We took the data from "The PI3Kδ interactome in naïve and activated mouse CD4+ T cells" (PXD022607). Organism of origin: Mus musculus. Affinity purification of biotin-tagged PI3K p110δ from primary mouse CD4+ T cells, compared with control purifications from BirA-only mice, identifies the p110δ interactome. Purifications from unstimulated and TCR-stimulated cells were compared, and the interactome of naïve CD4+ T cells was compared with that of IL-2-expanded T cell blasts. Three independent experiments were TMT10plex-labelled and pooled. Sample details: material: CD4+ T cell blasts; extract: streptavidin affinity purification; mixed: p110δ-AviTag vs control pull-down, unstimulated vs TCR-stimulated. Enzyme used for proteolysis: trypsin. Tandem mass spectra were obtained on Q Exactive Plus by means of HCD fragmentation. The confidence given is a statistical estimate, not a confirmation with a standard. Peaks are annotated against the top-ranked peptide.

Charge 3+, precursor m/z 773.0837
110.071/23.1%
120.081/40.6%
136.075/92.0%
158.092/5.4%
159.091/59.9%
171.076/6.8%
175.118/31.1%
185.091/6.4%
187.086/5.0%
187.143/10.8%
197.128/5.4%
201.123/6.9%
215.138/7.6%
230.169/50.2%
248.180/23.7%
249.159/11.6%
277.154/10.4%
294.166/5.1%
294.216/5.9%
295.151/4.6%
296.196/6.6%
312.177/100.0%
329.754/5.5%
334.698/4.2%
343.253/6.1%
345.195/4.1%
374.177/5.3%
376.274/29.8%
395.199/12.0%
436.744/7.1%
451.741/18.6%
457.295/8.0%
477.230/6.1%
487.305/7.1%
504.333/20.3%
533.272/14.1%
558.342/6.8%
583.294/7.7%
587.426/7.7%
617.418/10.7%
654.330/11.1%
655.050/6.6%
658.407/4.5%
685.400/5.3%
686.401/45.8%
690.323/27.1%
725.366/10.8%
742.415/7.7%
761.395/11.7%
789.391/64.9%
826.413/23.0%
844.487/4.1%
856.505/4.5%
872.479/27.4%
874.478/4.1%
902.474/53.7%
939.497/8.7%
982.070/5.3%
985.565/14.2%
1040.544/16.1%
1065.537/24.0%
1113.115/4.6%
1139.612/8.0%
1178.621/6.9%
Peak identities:
  110.071 imm. H
  136.075 imm. Y
  158.092 y1-NH3
  175.118 y1
  187.143 TI-CO internal
  197.128 TI-H2O internal
  201.123 VT internal
  215.138 TI internal
  230.169 cleaved tag
  249.159 IY-CO internal
  277.154 IY internal
  294.166 y2-H2O
  295.151 y2-NH3
  312.177 y2
  345.195 b1
  583.294 y5
  654.330 y6
  690.323 b6
  725.366 y7
  761.395 a7
  789.391 b7
  826.413 y8
  874.478 a8
  902.474 b8
  939.497 y9
  1040.544 y10
  1065.537 b9
  1139.612 y11
  1178.621 b10
Proposed sequence: [TMT6plex]-DGSSGGVIYLVTITAAGVDHR
Estimated probability: 99%
Calculated mass: 2316.2277 Da
Share of listed intensity explained: 59%
Bond coverage: 14 of 20
Protein's organism: Mus musculus
Measured neutral mass: 2316.229 Da
Order not shown by the fragments: G2-G6, G17-D19